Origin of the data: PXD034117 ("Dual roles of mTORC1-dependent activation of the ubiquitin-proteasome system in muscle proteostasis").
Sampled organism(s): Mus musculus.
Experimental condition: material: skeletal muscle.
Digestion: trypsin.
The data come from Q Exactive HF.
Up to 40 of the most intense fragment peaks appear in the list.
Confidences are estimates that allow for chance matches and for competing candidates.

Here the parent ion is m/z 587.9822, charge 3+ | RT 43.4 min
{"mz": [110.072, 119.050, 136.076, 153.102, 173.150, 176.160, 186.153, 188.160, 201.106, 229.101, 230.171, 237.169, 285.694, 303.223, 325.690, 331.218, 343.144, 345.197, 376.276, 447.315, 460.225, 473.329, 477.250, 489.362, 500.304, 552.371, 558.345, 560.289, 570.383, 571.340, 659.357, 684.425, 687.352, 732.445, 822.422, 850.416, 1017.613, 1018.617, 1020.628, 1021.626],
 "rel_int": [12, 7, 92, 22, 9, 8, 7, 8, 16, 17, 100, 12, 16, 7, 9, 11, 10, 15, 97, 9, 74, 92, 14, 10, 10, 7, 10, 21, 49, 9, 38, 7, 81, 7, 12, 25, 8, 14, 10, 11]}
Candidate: [TMT6plex]-DDQVYPMNPPK[TMT6plex] (secure, 99%)
Molecular formula: C73[13C]8H126N16[15N]2O23S
Calculated mass: 1760.9173 Da
Protein: Myosin-1 (Myh1, Q5SX40)
Residues: 74-84
Neutral mass: 1760.925 Da
Residues the ladder does not order: Q3-V4, P6-M7
Ion assignments:
- 136.076: immonium Y
- 201.106: int PM-CO
- 229.101: int PM
- 230.171: tag ion
- 237.169: y2 2+
- 285.694: y3 2+
- 343.144: int PMN
- 345.197: b1
- 376.276: y1
- 460.225: b2
- 473.329: y2
- 552.371: y3-H2O
- 560.289: a3
- 570.383: y3
- 659.357: a4
- 684.425: y4
- 687.352: b4
- 822.422: a5
- 850.416: b5